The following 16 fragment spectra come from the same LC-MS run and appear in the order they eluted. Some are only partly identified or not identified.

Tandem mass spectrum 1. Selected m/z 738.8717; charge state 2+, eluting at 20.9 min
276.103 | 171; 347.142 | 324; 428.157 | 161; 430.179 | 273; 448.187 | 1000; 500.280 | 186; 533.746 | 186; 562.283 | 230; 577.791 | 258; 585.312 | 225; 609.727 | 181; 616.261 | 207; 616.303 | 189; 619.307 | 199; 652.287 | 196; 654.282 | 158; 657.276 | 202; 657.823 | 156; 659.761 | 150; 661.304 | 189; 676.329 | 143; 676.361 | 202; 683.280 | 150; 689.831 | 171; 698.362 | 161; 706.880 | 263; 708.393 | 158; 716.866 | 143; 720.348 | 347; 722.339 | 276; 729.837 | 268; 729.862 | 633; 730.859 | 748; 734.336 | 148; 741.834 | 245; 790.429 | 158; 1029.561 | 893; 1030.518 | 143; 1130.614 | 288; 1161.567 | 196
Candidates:
  M(ox)AGATPLVTAGSQEK - 0.90
Calculated mass: 1475.7290 Da
Error: -0.1 ppm
Marked peaks: y(6) at 619.31 | y(7) at 720.35 | y(10) at 1029.56 | y(11) at 1130.61 | b(3) at 276.10 | b(4) at 347.14 | b(5) at 448.19 | b(5)-H2O at 430.18 | prec-CH4SO^2 at 706.88 | prec-H2O^2 at 729.86

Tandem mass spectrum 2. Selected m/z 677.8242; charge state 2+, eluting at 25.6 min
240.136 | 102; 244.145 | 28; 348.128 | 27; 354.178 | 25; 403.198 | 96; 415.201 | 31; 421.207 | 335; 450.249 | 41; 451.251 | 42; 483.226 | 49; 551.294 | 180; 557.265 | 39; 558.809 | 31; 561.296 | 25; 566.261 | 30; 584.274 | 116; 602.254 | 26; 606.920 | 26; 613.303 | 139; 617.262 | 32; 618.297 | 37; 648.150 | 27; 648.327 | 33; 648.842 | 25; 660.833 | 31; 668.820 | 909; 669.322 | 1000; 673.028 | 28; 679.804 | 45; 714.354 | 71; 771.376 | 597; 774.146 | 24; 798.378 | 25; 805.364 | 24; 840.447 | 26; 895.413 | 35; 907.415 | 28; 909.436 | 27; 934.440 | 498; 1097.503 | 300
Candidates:
  EKYYGYTGAFR - 0.99
Calculated mass: 1353.6354 Da
Error: -1.1 ppm
Marked peaks: y(4) at 450.25 | y(5) at 551.29 | y(6) at 714.35 | y(7) at 771.38 | y(8) at 934.44 | y(9) at 1097.50 | y(10)^2 at 613.30 | b(3) at 421.21 | b(4) at 584.27 | b(2)-H2O at 240.14 | b(3)-H2O at 403.20 | b(4)-H2O at 566.26 | prec-H2O^2 at 668.82 | prec-H2O^2 M+1 at 669.32

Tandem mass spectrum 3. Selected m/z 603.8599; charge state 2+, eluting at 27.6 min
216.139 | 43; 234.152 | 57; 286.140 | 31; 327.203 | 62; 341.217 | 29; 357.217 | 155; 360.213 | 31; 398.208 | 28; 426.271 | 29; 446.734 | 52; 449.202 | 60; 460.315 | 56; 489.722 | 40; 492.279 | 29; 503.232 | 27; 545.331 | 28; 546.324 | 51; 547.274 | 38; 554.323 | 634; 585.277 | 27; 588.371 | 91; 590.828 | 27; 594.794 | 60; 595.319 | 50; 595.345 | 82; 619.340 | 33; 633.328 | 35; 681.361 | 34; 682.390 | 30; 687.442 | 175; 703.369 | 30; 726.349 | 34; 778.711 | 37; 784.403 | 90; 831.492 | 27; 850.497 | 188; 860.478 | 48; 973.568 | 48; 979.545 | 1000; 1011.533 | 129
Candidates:
  VKEYVQLISK - 0.99
Calculated mass: 1205.7020 Da
Error: +2.7 ppm
Marked peaks: y(4) at 460.32 | y(5) at 588.37 | y(6) at 687.44 | y(7) at 850.50 | y(8) at 979.55 | y(9)^2 at 554.32 | b(3) at 357.22 | b(5) at 619.34 | b(7) at 860.48 | b(8) at 973.57 | prec-NH3^2 at 595.35 | int. VQL at 341.22

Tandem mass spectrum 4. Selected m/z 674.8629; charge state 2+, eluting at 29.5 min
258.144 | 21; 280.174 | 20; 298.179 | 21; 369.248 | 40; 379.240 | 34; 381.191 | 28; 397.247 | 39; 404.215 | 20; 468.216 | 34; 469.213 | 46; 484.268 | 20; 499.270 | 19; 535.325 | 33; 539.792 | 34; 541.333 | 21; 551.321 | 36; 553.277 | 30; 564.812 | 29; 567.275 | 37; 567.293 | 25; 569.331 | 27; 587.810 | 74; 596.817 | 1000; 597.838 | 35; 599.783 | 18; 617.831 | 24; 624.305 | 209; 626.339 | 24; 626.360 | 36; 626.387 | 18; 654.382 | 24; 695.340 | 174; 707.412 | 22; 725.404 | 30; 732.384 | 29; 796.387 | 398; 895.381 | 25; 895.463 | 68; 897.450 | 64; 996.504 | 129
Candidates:
  GVPVTVTAGVSM(ox)SK - 0.99
Calculated mass: 1347.7068 Da
Error: +3.3 ppm
Marked peaks: y(4) at 468.22 | y(5) at 567.28 | y(6) at 624.31 | y(7) at 695.34 | y(8) at 796.39 | y(9) at 895.46 | y(10) at 996.50 | y(12)^2 at 596.82 | b(7) at 654.38 | y(4)-CH4SO at 404.22 | y(12)-H2O^2 at 587.81 | b(6)-H2O at 535.33 | b(8)-H2O at 707.41 | a(7) at 626.39 | int. PVT at 298.18 | int. VPVT at 397.25 | int. PVTVTA at 569.33

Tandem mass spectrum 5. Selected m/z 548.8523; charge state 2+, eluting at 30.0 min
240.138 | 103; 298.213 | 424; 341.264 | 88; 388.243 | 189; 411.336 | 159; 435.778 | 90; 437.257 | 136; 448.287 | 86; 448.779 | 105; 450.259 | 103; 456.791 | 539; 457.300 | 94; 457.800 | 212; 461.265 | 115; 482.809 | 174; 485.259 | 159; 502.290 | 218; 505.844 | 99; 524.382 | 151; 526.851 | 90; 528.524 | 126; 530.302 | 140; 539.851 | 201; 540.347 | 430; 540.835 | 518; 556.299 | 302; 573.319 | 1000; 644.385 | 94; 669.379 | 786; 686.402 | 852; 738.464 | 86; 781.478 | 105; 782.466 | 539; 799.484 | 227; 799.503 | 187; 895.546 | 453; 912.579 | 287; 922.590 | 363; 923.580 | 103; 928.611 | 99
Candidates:
  ALLILANGRR - 0.99
Calculated mass: 1095.6877 Da
Error: +2.2 ppm
Marked peaks: y(3) at 388.24 | y(4) at 502.29 | y(5) at 573.32 | y(6) at 686.40 | y(7) at 799.48 | y(8) at 912.58 | y(8)^2 at 456.79 | b(3) at 298.21 | b(5) at 524.38 | b(9) at 922.59 | y(4)-NH3 at 485.26 | y(5)-NH3 at 556.30 | y(6)-NH3 at 669.38 | y(7)-NH3 at 782.47 | y(8)-NH3 at 895.55 | prec-H2O^2 at 539.85 | prec-NH3^2 at 540.35

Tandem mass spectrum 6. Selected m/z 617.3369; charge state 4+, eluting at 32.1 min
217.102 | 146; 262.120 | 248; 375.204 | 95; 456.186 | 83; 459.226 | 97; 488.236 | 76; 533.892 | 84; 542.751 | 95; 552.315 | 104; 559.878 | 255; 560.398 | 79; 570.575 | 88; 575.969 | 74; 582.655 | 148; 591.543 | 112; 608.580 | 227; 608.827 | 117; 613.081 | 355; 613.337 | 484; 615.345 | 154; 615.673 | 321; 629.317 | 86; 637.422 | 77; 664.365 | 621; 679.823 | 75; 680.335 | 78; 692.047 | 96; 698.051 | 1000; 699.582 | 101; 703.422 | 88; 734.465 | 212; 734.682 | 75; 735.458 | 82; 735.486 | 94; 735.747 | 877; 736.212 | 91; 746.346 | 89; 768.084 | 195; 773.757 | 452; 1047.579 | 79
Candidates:
  FNLTFVSHDGDDKKKPVIIHR - 0.90
Calculated mass: 2465.3179 Da
Error: +0.2 ppm
Marked peaks: y(5) at 637.42 | y(6) at 734.47 | y(9)^2 at 559.88 | y(12)^2 at 703.42 | y(16)^3 at 615.35 | y(17)^3 at 664.37 | y(18)^3 at 698.05 | y(19)^3 at 735.75 | y(20)^3 at 773.76 | b(2) at 262.12 | b(3) at 375.20 | b(4)-NH3 at 459.23 | prec-NH3^4 at 613.08 | prec-NH3^4 M+1 at 613.34

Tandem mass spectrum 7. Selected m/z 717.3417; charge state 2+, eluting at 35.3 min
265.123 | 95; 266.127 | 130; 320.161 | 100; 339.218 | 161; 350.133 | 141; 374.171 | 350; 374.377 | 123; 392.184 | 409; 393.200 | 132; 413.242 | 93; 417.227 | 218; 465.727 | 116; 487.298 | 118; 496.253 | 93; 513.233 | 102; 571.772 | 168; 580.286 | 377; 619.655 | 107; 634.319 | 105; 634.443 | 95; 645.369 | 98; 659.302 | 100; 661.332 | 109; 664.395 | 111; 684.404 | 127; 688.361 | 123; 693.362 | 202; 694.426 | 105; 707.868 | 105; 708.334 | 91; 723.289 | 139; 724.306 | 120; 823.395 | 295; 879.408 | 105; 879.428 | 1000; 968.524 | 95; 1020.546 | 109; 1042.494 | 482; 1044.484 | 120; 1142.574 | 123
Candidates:
  EYVYGELYQNR - 0.99
Calculated mass: 1432.6623 Da
Error: +4.6 ppm
Marked peaks: y(3) at 417.23 | y(4) at 580.29 | y(5) at 693.36 | y(7) at 879.43 | y(8) at 1042.49 | b(3) at 392.18 | y(8)-NH3^2 at 513.23 | b(3)-H2O at 374.17 | b(6)-H2O at 723.29 | a(2) at 265.12 | prec-H2O^2 at 708.33 | int. VYG at 320.16 | int. YGE at 350.13

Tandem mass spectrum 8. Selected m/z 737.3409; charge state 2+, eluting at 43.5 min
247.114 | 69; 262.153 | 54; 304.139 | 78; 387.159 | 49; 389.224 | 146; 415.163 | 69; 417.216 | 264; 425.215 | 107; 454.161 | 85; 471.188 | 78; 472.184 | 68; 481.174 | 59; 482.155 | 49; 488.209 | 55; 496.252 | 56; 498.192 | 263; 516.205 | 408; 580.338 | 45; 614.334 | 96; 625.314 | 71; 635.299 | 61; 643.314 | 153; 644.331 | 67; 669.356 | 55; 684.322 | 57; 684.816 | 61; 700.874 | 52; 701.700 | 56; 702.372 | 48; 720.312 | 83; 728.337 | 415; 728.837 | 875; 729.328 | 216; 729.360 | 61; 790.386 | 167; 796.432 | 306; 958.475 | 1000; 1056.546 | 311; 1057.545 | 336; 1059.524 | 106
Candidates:
  ADNNTPAFFAYSR - 0.99
Calculated mass: 1472.6684 Da
Error: -0.8 ppm
Marked peaks: y(2) at 262.15 | y(3) at 425.22 | y(4) at 496.25 | y(5) at 643.31 | y(6) at 790.39 | y(8) at 958.48 | y(9) at 1059.52 | b(4) at 415.16 | b(5) at 516.21 | y(5)-H2O at 625.31 | y(11)-H2O^2 at 635.30 | b(5)-H2O at 498.19 | a(5) at 488.21 | prec-H2O^2 at 728.34 | prec-NH3^2 at 728.84 | int. TPAF at 417.22

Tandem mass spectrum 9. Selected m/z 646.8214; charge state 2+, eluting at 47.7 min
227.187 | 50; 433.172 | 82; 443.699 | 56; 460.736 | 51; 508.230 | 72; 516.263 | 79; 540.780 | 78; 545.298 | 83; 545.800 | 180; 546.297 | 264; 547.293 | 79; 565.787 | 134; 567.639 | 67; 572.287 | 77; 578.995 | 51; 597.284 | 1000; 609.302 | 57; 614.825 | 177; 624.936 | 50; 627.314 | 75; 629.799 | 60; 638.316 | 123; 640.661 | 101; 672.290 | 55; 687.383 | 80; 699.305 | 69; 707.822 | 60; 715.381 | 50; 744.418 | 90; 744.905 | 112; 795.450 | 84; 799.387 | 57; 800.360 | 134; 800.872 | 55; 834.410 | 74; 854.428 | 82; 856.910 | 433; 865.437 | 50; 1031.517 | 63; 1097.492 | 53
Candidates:
  VPDFM(ox)DVIGQR - 0.90
Calculated mass: 1291.6231 Da
Error: +4.0 ppm
Marked peaks: y(6) at 687.38 | y(7) at 834.41 | y(10)^2 at 597.28 | prec-NH3^2 at 638.32

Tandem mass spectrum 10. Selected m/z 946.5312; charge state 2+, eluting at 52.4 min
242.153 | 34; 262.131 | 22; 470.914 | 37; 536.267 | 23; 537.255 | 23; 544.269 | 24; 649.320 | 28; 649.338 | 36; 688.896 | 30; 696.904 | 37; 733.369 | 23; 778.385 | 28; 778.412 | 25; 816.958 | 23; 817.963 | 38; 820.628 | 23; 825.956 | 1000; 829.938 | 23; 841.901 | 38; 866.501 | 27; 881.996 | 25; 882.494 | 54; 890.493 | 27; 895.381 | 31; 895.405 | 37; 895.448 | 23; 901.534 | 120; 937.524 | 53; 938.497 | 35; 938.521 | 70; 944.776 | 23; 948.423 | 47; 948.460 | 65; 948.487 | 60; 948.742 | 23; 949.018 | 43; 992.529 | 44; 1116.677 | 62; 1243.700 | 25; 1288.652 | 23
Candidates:
  LQPYFQTLPVTTKLDK - 0.60
Marked peaks: y(8) at 901.53 | y(14)^2 at 825.96 | b(2) at 242.15 | b(5) at 649.34 | y(14)-H2O^2 at 816.96 | prec-H2O^2 at 937.52

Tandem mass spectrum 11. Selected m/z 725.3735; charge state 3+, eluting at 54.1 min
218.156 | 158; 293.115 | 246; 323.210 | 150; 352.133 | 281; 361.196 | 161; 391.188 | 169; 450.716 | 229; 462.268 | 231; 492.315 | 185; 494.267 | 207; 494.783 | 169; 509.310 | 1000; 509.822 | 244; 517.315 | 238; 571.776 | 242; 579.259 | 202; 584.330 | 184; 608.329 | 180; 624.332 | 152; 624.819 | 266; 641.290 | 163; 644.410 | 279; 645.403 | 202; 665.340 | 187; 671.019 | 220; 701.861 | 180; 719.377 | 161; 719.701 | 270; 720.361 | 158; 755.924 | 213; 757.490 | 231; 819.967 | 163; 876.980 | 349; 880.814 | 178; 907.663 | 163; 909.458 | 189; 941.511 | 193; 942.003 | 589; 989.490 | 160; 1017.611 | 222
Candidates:
  YEEDKSYLEPYLKEVIR - 0.90
Calculated mass: 2173.0943 Da
Error: +2.0 ppm
Marked peaks: y(5) at 644.41 | y(6) at 757.49 | y(8) at 1017.61 | y(8)^2 at 509.31 | y(14)^2 at 876.98 | y(15)^2 at 941.51 | y(16)^3 at 671.02 | b(2) at 293.12 | b(9)^2 at 579.26 | prec-H2O^3 at 719.38 | prec-NH3^3 at 719.70

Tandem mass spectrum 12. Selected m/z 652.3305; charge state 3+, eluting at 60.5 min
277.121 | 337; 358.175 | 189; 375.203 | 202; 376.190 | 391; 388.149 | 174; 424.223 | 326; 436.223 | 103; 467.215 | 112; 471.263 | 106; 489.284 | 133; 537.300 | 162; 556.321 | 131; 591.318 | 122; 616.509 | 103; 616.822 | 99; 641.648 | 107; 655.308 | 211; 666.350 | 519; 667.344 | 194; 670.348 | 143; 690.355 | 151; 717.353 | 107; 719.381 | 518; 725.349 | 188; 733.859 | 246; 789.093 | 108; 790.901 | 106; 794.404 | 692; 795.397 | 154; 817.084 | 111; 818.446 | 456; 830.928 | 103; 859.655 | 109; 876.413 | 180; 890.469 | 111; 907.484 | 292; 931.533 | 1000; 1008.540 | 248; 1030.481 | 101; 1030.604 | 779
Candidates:
  EFVLSEGNATLQEIYNK - 0.99
Calculated mass: 1953.9684 Da
Error: +0.7 ppm
Marked peaks: y(3) at 424.22 | y(4) at 537.30 | y(5) at 666.35 | y(6) at 794.40 | y(7) at 907.48 | y(8) at 1008.54 | y(12)^2 at 690.36 | y(13)^2 at 733.86 | b(2) at 277.12 | b(3) at 376.19 | b(8) at 876.41 | y(7)-NH3 at 890.47 | y(11)-H2O^2 at 616.82 | y(13)-NH3^2 at 725.35 | y(15)-H2O^2 at 830.93 | b(3)-H2O at 358.18 | b(4)-H2O at 471.26 | b(10)-H2O at 1030.48 | int. SEGN at 388.15

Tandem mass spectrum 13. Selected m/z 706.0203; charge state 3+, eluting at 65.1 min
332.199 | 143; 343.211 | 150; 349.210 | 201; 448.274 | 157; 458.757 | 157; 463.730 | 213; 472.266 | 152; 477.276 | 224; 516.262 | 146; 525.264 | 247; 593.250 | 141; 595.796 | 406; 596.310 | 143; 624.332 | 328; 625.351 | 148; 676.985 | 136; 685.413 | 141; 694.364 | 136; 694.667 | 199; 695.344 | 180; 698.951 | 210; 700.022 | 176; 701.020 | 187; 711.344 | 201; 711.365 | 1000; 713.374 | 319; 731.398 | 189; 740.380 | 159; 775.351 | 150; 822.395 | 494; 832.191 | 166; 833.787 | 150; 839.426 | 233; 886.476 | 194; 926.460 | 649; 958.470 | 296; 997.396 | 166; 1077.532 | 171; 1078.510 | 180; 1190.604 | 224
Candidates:
  SLFEKEVDELSQSFQTTK - 0.90
Calculated mass: 2115.0372 Da
Error: +0.9 ppm
Marked peaks: y(3) at 349.21 | y(5) at 624.33 | y(6) at 711.37 | y(7) at 839.43 | y(8) at 926.46 | y(8)^2 at 463.73 | y(16)^2 at 958.47 | b(10) at 1190.60 | b(10)^2 at 595.80 | y(7)-NH3 at 822.40 | prec-H2O^3 at 700.02

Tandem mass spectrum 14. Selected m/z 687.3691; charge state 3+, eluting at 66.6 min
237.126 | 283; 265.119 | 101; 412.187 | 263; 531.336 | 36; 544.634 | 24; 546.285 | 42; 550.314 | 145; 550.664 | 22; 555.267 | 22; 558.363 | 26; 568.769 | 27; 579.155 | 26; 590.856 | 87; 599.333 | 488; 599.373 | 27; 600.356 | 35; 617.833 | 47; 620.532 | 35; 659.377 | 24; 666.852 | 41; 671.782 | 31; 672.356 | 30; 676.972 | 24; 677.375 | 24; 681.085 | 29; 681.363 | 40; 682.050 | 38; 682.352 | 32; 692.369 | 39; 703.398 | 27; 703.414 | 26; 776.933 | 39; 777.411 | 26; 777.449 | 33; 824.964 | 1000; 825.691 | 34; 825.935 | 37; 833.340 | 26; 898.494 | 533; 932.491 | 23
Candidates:
  TYFPFSHPGLNQLAAVVAK - 0.90
Calculated mass: 2059.0891 Da
Error: -1.8 ppm
Marked peaks: y(6) at 558.36 | y(12)^2 at 590.86 | y(16)^2 at 824.96 | y(16)^3 at 550.31 | y(17)^2 at 898.49 | y(17)^3 at 599.33 | b(2) at 265.12 | b(3) at 412.19 | a(2) at 237.13 | prec-H2O^3 at 681.36

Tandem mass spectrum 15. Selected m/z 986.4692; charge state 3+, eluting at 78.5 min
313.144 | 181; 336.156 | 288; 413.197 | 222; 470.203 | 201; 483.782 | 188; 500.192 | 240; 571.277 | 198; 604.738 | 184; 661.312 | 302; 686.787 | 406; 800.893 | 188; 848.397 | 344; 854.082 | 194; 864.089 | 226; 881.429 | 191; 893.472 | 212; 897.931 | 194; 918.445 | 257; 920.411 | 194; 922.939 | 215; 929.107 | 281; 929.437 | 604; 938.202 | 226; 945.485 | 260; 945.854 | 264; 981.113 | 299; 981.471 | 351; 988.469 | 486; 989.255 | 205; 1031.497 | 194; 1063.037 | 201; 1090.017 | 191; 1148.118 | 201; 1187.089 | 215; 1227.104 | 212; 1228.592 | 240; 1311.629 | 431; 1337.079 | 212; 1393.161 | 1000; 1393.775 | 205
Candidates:
  LDTTETEKGPIQSM(ox)FFGYLLYGNYPG - 0.60
Marked peaks: y(3) at 336.16 | b(6) at 661.31 | b(8) at 918.45 | b(23)^2 at 1311.63 | b(24)^2 at 1393.16

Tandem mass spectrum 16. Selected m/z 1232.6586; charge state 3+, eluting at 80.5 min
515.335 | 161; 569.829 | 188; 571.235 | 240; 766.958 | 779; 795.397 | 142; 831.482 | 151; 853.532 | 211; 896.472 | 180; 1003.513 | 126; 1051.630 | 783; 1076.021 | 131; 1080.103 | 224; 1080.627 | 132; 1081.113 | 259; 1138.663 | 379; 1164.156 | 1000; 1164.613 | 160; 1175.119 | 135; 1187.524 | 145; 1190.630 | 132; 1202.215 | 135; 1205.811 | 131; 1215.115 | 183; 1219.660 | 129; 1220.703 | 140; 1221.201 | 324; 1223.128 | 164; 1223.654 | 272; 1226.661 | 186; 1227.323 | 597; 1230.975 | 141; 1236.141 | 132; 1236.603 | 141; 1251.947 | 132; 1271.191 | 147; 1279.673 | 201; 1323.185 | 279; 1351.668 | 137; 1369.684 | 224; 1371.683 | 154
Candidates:
  DSAPAELVLSDGTLPAPELSAEPAILSPTPGALVQLR - 0.90
Calculated mass: 3694.9669 Da
Error: -3.5 ppm
Marked peaks: y(4) at 515.34 | y(8) at 853.53 | y(10) at 1051.63 | y(11) at 1138.66 | y(11)^2 at 569.83 | y(15)^2 at 766.96 | y(16)^2 at 831.48 | y(21)^2 at 1080.10 | y(23)^2 at 1164.16 | y(24)^2 at 1220.70 | b(6) at 571.24 | b(9) at 896.47 | b(14) at 1369.68 | b(14)-H2O at 1351.67 | prec-H2O^3 at 1226.66 | y(24)^2 M+1 at 1221.20

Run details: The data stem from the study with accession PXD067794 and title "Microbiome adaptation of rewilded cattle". The analysed material came from Bos taurus. Recorded for this sample: material: feces; setting: rewilded free-ranging herd, forest and coastal foraging; extract: microbial cell protein, in-gel tryptic digest. The digesting enzyme was trypsin. Instrument of acquisition: timsTOF Pro.